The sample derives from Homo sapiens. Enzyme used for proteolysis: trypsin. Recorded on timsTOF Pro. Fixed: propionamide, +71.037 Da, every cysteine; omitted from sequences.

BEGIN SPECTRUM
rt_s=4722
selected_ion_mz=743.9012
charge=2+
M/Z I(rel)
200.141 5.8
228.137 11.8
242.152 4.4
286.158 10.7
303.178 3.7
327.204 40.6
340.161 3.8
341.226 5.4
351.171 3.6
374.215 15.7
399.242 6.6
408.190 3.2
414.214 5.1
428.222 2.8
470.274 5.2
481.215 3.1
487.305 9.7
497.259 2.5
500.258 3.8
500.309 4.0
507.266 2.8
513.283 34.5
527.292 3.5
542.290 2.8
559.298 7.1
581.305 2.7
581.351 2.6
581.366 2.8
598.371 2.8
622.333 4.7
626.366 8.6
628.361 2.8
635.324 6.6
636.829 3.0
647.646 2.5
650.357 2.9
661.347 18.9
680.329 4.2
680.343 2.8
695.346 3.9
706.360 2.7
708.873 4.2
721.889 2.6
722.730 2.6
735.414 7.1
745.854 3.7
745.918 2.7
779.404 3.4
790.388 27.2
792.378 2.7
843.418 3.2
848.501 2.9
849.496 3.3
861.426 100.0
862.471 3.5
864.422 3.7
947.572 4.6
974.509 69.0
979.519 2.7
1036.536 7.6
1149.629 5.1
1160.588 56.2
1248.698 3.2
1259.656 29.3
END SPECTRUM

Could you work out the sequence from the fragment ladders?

In neutral form, the 2+ precursor at m/z 743.9012 has a mass of 1485.788 Da.

y ladder as read from the C-terminus, with water plus a proton (19.018) as the base:
y2 303.178: +284.160 = a gap, perhaps Q + R
y3 374.215: +71.037 = A
y4 487.305: +113.090 = L/I
y5 661.347: +174.042 = C(+71.04)
y6 790.388: +129.041 = E
y7 861.426: +71.038 = A
y8 974.509: +113.083 = L/I
y9 1160.588: +186.079 = W
y10 1259.656: +99.068 = V
Step from the last y ion to MH+: 227.14 = a gap, perhaps A + R, or L/I + N, or Q + V

From the N-terminus, the b series, with one proton (1.007) as its origin:
b2 228.137: +227.130 = a gap, perhaps A + R, or L/I + N, or Q + V
b3 327.204: +99.067 = V
b4 513.283: +186.079 = W
b5 626.366: +113.083 = L/I

Combined: (227.130 Da)VWLAECLA(284.160 Da). These steps give only the mass of each gap. Leu and Ile weigh the same, so both are written L.

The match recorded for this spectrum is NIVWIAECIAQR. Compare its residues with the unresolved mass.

227.130 = NI (calculated 227.127)
284.160 = QR (calculated 284.160)
Peptide mass: 1485.776 Da (calculated).

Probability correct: 0.99
Ions assigned:
861.426 → y(7)
974.509 → y(8)
1160.588 → y(9)
327.204 → b(3)
513.283 → b(4)
1259.656 → y(10)
790.388 → y(6)
661.347 → y(5)
374.215 → y(3)
228.137 → b(2)
286.158 → int(VW)
487.305 → y(4)
626.366 → b(5)
399.242 → int(IVW)
200.141 → a(2)
470.274 → y(4)-NH3
303.178 → y(2)
843.418 → y(7)-H2O
598.371 → a(5)